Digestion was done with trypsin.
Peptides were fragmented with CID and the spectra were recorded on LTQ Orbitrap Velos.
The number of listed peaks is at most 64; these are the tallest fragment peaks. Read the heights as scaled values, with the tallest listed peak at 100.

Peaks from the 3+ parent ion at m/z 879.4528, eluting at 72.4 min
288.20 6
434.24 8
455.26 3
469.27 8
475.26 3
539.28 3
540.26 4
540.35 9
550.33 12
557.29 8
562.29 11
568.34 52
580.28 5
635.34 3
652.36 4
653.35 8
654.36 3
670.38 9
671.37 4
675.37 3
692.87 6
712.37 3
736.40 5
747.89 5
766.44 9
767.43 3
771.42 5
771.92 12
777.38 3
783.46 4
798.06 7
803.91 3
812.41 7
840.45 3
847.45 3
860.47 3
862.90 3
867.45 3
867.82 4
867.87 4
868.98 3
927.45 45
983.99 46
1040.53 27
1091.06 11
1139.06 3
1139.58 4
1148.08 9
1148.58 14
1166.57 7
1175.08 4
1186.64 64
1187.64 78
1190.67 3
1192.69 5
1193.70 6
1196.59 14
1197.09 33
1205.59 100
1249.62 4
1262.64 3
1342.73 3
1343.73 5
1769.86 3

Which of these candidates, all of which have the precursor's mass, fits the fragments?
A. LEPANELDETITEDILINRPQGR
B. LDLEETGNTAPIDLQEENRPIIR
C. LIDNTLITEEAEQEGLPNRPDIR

C - LIDNTLITEEAEQEGLPNRPDIR. Count the b and y ions that match: 0 for A, 3 for B and 16 for C.

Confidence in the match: 99%
Peaks accounted for:
m/z 288.20: y2
m/z 434.24: y7++
m/z 712.37: y12++
m/z 747.89: y13++
m/z 812.41: y14++
m/z 927.45: y16++
m/z 983.99: y17++
m/z 1040.53: y18++
m/z 1091.06: y19++
m/z 1148.08: y20++
m/z 1205.59: y21++
m/z 557.29: b5
m/z 670.38: b6
m/z 783.46: b7
m/z 1769.86: b16
m/z 1175.08: b21++
m/z 1139.58: y20-NH3++
m/z 1197.09: y21-NH3++
m/z 539.28: b5-H2O
m/z 540.26: b5-NH3
m/z 652.36: b6-H2O
m/z 653.35: b6-NH3
m/z 766.44: b7-NH3
m/z 1166.57: b21-NH3++
m/z 580.28: internal PNRPD
m/z 1148.58: y20++ iso1